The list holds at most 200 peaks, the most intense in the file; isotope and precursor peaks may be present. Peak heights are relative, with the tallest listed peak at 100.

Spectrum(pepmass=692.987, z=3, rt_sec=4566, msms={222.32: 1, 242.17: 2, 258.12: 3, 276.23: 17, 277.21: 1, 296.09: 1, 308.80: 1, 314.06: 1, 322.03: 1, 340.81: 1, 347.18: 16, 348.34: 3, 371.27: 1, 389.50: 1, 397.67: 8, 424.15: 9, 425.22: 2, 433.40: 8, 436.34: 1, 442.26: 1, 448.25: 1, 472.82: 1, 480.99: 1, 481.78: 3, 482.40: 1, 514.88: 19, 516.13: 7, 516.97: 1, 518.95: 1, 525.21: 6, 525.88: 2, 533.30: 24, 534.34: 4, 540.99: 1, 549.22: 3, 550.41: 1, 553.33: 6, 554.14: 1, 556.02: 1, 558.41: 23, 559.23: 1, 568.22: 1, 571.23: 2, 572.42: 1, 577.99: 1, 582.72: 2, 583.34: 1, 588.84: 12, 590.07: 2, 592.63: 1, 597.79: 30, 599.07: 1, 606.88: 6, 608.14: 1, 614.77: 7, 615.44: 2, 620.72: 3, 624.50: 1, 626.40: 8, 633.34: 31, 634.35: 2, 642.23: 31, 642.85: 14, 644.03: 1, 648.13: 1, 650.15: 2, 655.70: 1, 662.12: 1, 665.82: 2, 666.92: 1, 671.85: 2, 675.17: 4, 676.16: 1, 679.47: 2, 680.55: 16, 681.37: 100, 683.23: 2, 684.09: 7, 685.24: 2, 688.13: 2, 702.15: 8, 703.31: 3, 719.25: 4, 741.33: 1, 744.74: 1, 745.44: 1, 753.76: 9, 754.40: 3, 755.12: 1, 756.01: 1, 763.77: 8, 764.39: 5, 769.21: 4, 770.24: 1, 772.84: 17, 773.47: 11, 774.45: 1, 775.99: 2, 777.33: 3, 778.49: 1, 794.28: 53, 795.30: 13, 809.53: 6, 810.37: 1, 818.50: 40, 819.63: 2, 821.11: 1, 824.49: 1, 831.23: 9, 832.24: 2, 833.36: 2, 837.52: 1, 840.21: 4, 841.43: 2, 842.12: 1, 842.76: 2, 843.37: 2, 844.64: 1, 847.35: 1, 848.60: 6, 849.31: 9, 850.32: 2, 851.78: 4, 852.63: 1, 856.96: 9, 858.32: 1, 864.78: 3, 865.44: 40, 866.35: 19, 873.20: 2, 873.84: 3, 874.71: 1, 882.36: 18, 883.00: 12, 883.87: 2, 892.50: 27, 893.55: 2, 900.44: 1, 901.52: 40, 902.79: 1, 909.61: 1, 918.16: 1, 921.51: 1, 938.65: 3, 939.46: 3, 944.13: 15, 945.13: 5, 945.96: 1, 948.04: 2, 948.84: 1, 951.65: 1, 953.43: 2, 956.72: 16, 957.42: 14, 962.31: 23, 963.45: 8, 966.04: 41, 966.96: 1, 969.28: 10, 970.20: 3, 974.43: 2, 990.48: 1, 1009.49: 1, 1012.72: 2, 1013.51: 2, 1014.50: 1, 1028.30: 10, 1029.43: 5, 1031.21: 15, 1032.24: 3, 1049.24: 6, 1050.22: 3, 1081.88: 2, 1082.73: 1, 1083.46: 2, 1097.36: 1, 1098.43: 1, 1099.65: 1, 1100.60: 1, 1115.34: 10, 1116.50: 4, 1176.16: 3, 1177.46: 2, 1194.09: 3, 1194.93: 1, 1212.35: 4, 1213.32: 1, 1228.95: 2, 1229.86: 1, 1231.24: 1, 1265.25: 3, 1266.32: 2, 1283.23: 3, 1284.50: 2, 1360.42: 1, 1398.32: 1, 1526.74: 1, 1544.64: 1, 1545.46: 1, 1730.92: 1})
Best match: EALQEMFISYANM[+15.9949]WAEK (very strong, 99%)
Modifications: oxidation on M13
Molecular formula: C93H137N21O29S2
Calculated monoisotopic mass: 2075.9332 Da
Explained intensity: 49%
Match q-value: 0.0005
Taxon: Butyrivibrio fibrisolvens
Observed mass: 2075.939 Da
Ions assigned:
- 276.23: y2+
- 347.18: y3+
- 397.67: y6++
- 424.15: b4-H2O+
- 481.78: b8++
- 514.88: y8++
- 533.30: y4+
- 534.34: y4+ isotope
- 553.33: b5-H2O+
- 554.14: b5-H2O+ isotope
- 558.41: y9++
- 571.23: b5+
- 572.42: b5+ isotope
- 597.79: b10-H2O++
- 614.77: y10++
- 633.34: b11-H2O++
- 642.23: b11++
- 753.76: y12++
- 772.84: b13++
- 777.33: y6-NH3+
- 778.49: y6-NH3+ isotope
- 794.28: y6+
- 795.30: y6+ isotope
- 818.50: y13++
- 849.31: b7+
- 850.32: b7+ isotope
- 856.96: b14-H2O++
- 865.44: y7+
- 866.35: y7+ isotope
- 882.36: y14++
- 892.50: b15-H2O++
- 901.52: b15++
- 966.04: b16++

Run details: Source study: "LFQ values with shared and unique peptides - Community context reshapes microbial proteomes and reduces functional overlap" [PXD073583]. Experimental condition: medium: YCFA medium. Cleaved with trypsin. Method used for fragmentation: CID. The fragment scans are low resolution (about ±0.5 m/z).